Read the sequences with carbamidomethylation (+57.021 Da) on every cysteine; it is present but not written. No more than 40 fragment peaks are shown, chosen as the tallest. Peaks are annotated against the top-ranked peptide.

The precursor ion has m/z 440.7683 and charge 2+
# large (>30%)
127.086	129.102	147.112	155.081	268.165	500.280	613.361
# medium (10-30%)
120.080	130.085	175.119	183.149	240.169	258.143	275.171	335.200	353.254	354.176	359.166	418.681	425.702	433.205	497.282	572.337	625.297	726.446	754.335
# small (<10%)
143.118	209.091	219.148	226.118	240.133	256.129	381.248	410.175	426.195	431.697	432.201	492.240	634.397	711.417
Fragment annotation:
| m/z | ion |
|---|---|
| 147.11 | y1 +K |
| 275.17 | y2 +Q |
| 500.28 | y4 +PQ |
| 613.36 | y5 +L |
| 726.45 | y6 +I |
| 155.08 | b2 +GP |
| 268.17 | b3 +I |
| 381.25 | b4 +L |
| 129.10 | y1-H2O |
| 130.09 | y1-NH3 |
| 258.14 | y2-NH3 |
| 127.09 | a2 |
| 240.17 | a3 |
| 353.25 | a4 |
| 226.12 | internal PQ |
| 354.18 | internal PQQ |
Top candidate: GPILPQQK [0.98]
Modifications: none
Molecular formula: C40H69N11O11
Monoisotopic mass: 879.5178 Da
Explained intensity: 62%
Cleavages seen: 5 of 7
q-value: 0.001
From protein: Uncharacterized protein ZK1236.5 (ZK1236.5, P34621)
Location: 27-34
Taxon: Caenorhabditis elegans
Measured neutral mass: 879.522 Da

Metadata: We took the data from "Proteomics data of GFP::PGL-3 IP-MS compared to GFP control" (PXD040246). Origin (species): Caenorhabditis elegans. Experimental condition: material: embryos; treatment: heat stress (26 °C); extract: GFP-Trap immunoprecipitation. Proteins were digested with trypsin. The instrument in this experiment was Orbitrap Exploris 480; ions were fragmented by HCD.